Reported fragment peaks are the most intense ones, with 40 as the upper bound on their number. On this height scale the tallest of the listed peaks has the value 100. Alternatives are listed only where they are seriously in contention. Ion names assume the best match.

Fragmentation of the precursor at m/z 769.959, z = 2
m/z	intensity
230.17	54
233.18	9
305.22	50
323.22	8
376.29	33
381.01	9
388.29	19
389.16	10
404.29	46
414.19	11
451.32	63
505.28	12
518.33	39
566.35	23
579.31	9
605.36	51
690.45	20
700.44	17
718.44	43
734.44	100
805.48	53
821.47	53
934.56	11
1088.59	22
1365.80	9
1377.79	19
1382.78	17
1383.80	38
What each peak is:
y1 451.32
y2 566.35
y4 734.44
y5 821.47
y6 934.56
b1 404.29
b2 518.33
b3 605.36
b4 718.44
b5 805.48
b8 1088.59
b4-H2O 700.44
a1 376.29
a4 690.45
tag ion 305.22
Candidate peptides: {"[TMTpro]-VNSLSPADK[TMTpro]": 0.99}
Chemical formula: C55[13C]14H117N13[15N]4O21
Monoisotopic mass: 1537.8961 Da
Cleavages seen: 7 of 8
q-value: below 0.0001
From protein: Presequence protease, mitochondrial (Pitrm1, Q8K411)
Residues: 526-534

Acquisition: Organism: Mus musculus. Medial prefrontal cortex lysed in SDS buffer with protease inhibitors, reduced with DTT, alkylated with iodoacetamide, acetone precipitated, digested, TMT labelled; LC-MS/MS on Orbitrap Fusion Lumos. Recorded for this sample: material: medial prefrontal cortex. Digest: trypsin. Acquisition instrument: Orbitrap Fusion Lumos.